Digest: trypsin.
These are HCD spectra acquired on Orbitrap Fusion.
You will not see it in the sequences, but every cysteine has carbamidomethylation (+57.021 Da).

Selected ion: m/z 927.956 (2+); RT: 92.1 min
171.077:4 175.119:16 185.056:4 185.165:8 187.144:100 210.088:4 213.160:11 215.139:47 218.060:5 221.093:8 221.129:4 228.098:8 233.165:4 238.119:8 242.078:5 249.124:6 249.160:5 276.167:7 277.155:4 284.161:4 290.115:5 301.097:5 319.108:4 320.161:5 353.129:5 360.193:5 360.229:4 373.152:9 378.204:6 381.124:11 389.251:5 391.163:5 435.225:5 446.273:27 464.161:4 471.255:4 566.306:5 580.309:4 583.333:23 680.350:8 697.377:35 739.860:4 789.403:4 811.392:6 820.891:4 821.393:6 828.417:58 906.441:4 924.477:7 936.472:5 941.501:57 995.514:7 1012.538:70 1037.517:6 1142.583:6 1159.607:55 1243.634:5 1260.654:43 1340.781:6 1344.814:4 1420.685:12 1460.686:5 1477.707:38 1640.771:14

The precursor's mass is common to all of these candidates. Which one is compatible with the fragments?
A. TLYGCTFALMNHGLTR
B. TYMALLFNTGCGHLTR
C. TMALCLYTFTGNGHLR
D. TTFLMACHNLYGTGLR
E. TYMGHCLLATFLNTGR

Option A.

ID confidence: firm
Annotated peaks: 175.119 y1 | 187.144 a2 | 215.139 b2 | 218.060 GC internal | 221.093 YG internal | 221.129 TF-28 internal | 249.124 TF internal | 249.160 LY-28 internal | 276.167 y2 | 277.155 LY internal | 301.097 GCT-18 internal | 319.108 GCT internal | 320.161 TFA internal | 360.193 b3-18 | 378.204 b3 | 381.124 YGC internal | 389.251 y3 | 435.225 b4 | 446.273 y4 | 471.255 y8(2+) | 566.306 y5-17 | 580.309 y10(2+) | 583.333 y5 | 680.350 y6-17 | 697.377 y6 | 811.392 y7-17 | 820.891 y14(2+) | 821.393 y14(2+) isotope | 828.417 y7 | 924.477 y8-17 | 941.501 y8 | 995.514 y9-17 | 1012.538 y9 | 1142.583 y10-17 | 1159.607 y10 | 1243.634 y11-17 | 1260.654 y11 | 1420.685 y12 | 1460.686 y13-17 | 1477.707 y13 | 1640.771 y14